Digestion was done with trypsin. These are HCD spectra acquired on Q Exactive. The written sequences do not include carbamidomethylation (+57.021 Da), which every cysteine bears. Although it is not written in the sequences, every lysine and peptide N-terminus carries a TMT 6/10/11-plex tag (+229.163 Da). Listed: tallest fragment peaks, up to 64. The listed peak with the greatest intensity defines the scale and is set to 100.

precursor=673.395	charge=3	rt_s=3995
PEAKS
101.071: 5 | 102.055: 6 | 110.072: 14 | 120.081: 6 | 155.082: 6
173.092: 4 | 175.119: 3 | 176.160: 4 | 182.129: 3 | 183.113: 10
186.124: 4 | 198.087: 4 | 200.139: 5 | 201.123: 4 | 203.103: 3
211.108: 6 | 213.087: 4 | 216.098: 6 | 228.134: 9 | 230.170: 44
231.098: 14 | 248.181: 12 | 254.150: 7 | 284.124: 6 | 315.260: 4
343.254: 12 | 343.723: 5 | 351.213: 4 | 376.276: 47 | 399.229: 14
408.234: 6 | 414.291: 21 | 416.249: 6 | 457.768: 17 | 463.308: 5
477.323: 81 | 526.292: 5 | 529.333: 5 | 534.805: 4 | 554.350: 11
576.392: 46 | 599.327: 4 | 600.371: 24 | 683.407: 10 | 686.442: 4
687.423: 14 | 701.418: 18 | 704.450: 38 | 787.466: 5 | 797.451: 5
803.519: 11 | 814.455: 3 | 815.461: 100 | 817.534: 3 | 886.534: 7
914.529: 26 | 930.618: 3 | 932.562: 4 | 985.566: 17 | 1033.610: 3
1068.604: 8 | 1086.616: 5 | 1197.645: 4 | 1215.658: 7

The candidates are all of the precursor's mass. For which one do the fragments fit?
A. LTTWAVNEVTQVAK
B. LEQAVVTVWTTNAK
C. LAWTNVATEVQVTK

(C)
A count of matched b and y ions gives 2 for A, 2 for B and 16 for C.

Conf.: firm
Annotated peaks: b5+ at 815.461; y2+ at 477.323; y1+ at 376.276; y3+ at 576.392; whole tag at 230.170; y4+ at 704.450; b6+ at 914.529; b3+ at 600.371; b2+ at 414.291; b4+ at 701.418; b7+ at 985.566; internal-TE at 231.098; y4-NH3+ at 687.423; b1+ at 343.254; y5+ at 803.519; b4-H2O+ at 683.407; internal-VT-H2O at 183.113; internal-VQ at 228.134; b8-H2O+ at 1068.604; b9+ at 1215.658; a6+ at 886.534; immonium E at 102.055; internal-TN at 216.098; internal-AT-H2O at 155.082; a5+ at 787.466; immonium Q at 101.071; b8+ at 1086.616; b5-H2O+ at 797.451; y4-H2O++ at 343.723; internal-VQ-CO at 200.139; y4-H2O+ at 686.442; internal-TN-H2O at 198.087; internal-AT at 173.092; internal-VT at 201.123; internal-TE-H2O at 213.087; b9-H2O+ at 1197.645; a1+ at 315.260; y6+ at 932.562; internal-TE-CO at 203.103; y7+ at 1033.610